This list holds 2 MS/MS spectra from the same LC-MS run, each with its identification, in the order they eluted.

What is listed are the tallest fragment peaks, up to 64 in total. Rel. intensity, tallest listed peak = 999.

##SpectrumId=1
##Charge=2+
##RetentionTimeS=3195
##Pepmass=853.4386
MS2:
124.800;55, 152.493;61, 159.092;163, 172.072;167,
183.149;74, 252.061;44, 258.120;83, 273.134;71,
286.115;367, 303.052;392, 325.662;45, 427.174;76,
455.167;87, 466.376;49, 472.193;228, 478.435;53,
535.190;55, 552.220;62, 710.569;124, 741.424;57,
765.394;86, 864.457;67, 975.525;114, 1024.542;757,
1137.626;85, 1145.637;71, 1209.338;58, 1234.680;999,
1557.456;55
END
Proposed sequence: NGNWPIPGERIPDVAA
Estimated confidence: 0.90
Explained intensity: 66% | Backbone bonds with an ion: 6 of 15
Labelled peaks:
159.09  immonium W
172.07  b2
258.12  a3
286.12  b3
455.17  b4-NH3
472.19  b4
552.22  b5-NH3
741.42  y7
1024.54  y10
1137.63  y11
1234.68  y12

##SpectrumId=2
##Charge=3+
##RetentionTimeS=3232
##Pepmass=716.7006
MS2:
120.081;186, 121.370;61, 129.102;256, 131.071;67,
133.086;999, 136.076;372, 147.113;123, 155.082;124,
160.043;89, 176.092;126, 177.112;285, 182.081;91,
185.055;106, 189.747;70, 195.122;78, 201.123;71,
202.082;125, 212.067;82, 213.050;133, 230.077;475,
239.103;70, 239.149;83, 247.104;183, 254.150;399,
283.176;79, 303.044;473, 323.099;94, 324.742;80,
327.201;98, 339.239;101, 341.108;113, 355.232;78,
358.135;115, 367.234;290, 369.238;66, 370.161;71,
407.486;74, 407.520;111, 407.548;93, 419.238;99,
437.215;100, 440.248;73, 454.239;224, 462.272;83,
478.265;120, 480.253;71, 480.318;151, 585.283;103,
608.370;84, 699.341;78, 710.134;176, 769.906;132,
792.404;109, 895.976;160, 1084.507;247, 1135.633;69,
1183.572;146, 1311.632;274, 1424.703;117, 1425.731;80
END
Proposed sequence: DNQPGVLIQVYEGERAMTK
Estimated confidence: 0.90
Explained intensity: 39% | Backbone bonds with an ion: 7 of 18
Labelled peaks:
129.10  y1-H2O
136.08  immonium Y
147.11  y1
202.08  a2
212.07  b2-H2O
213.05  b2-NH3
230.08  b2
254.15  PGV internal
341.11  b3-NH3
355.23  LIQ internal
358.14  b3
367.23  PGVL internal
480.32  PGVLI internal
792.40  y7
895.98  y16++
1084.51  y9
1183.57  y10
1311.63  y11

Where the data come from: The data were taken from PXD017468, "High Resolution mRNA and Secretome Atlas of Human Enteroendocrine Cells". The sample was taken from Homo sapiens. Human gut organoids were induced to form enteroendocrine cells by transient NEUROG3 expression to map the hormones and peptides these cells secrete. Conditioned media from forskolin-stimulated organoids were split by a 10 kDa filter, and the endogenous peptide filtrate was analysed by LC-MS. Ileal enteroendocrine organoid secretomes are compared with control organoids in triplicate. Conditions of this sample: material: organoid conditioned medium; treatment: forskolin; dose: 10 µM; time: 24 h secretion after 5 days differentiation; extract: 10 kDa filtrate, endogenous peptides. enzyme=trypsin. Instrument used: Q Exactive HF. Fragmentation used: HCD.